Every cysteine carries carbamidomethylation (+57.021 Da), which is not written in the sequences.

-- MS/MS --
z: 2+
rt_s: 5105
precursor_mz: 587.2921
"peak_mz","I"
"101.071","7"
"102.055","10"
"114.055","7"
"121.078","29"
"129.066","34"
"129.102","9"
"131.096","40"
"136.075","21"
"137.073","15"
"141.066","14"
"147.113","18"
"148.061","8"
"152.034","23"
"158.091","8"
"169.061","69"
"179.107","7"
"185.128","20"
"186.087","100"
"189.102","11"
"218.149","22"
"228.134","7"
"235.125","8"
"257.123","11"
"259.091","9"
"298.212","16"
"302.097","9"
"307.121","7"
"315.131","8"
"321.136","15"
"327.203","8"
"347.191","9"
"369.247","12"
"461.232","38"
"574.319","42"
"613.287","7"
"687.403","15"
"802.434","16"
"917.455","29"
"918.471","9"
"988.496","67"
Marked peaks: {"147.113": "y1", "218.149": "y2", "347.191": "y3", "461.232": "y4", "574.319": "y5", "687.403": "y6", "802.434": "y7", "917.455": "y8", "988.496": "y9", "186.087": "b2", "257.123": "b3", "129.102": "y1-H2O", "169.061": "b2-NH3", "158.091": "a2", "228.134": "int. IN", "302.097": "int. ADD", "315.131": "int. QAD", "101.071": "imm. Q", "102.055": "imm. E"}
Top candidate: GQADDIINEAK
Assignment confidence: 0.99
PTMs: none
Molecular formula: C48H80N14O20
Precursor error: +2.0 ppm
Cleavages seen: 9 of 10
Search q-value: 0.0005
Residues whose order the peaks leave open: G1-Q2

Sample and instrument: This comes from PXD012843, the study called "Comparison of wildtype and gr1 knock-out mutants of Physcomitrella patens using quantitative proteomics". Sample: Physcomitrium patens. The peptides come from proteins digested with trypsin. These are HCD spectra acquired on Q Exactive.